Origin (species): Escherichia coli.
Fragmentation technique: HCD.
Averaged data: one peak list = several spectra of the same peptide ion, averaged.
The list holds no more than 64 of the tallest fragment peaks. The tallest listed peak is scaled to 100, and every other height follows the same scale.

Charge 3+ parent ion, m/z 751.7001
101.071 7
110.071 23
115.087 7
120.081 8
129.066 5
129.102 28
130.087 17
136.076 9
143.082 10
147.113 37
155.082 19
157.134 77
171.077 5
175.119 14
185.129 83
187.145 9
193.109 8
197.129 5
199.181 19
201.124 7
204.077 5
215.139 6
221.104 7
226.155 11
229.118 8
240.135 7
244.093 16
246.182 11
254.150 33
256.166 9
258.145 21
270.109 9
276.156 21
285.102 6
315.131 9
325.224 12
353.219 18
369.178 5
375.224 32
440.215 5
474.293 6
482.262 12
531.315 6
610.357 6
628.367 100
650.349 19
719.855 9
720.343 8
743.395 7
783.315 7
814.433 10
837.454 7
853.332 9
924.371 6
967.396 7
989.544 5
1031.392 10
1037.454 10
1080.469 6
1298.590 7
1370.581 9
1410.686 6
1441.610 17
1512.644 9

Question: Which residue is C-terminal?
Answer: K, that is, lysine.

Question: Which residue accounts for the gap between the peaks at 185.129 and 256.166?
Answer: Taking the difference yields 71.037, in agreement with alanine (A), residue mass 71.037.

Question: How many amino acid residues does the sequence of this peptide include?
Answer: The peptide has 23 residues.

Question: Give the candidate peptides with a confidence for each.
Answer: IAAGDTSNLGDTSTLADPGVVEK, carrying a sodium ion in place of a proton (+21.982 Da) at an undetermined site, probability 99%

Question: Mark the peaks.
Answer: {"internal AG-CO": 101.071, "internal AA-CO": 115.087, "internal AG": 129.066, "y1-H2O": 129.102, "y1-NH3": 130.087, "internal AA": 143.082, "y1": 147.113, "internal PG": 155.082, "a2": 157.134, "b2": 185.129, "internal TL-CO": 187.145, "internal TL-H2O": 197.129, "internal VE-CO": 201.124, "internal TL": 215.139, "internal VE": 229.118, "internal AGD": 244.093, "internal PGV": 254.150, "b3": 256.166, "y2-H2O": 258.145, "internal DPG": 270.109, "y2": 276.156, "internal AAGD": 315.131, "internal PGVV": 353.219, "internal DPGV": 369.178, "y3": 375.224, "y4": 474.293, "internal PGVVE": 482.262, "y5": 531.315, "y6-H2O": 610.357, "y6": 628.367, "y7": 743.395, "y8": 814.433, "b11": 1037.454, "y14": 1410.686}

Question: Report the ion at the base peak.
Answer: m/z 628.367 is identified as y6, representing the last 6 residues (PGVVEK), charge 1+.

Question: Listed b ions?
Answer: b2, b3 and b11.